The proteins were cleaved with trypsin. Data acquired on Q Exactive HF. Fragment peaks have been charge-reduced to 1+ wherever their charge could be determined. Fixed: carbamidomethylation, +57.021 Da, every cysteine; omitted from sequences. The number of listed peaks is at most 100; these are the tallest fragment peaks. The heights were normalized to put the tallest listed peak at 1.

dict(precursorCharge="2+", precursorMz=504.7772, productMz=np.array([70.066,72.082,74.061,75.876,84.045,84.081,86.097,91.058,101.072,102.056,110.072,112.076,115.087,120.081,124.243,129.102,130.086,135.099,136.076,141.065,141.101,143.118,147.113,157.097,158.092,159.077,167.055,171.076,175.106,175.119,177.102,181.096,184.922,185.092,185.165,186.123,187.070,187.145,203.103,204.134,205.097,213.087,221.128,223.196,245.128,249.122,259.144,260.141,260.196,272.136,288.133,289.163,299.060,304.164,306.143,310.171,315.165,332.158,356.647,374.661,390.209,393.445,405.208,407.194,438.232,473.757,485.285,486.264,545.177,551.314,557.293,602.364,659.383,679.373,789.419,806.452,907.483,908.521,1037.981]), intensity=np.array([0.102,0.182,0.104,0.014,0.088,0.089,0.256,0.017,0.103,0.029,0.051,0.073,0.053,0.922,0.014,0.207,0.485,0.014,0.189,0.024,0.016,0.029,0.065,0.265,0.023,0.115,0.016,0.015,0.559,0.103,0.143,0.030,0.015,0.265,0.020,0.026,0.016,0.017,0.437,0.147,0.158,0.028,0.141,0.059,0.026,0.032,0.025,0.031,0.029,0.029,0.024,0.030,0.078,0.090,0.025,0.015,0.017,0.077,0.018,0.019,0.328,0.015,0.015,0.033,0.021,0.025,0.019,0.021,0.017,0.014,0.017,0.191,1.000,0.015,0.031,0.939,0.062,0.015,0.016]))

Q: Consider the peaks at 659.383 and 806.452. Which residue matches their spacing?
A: Difference 147.069, in line with phenylalanine (F) (residue mass 147.068).

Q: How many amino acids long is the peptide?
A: It contains 9 residues.

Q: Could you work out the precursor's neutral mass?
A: 1007.540 Da [(m/z − 1.00728) × 2].

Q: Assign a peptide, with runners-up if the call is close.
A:
1. TTFGVLTNR (99%)

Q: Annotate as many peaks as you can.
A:
Imm-V 72.082
a1+ 74.061
Imm-L/I 86.097
Imm-F 120.081
int GV-CO 129.102
int GV 157.097
y1-NH3+ 158.092
a2+ 175.106
y1+ 175.119
int FG-CO 177.102
b2-H2O+ 185.092
b2+ 203.103
int FG 205.097
int TF-CO 221.128
int TF 249.122
y2-NH3+ 272.136
int TFG-H2O 288.133
y2+ 289.163
int FGV 304.164
int TFG 306.143
b3-H2O+ 332.158
y3+ 390.209
b4+ 407.194
y4-H2O+ 485.285
y4-NH3+ 486.264
y5+ 602.364
y6+ 659.383
y7-NH3+ 789.419
y7+ 806.452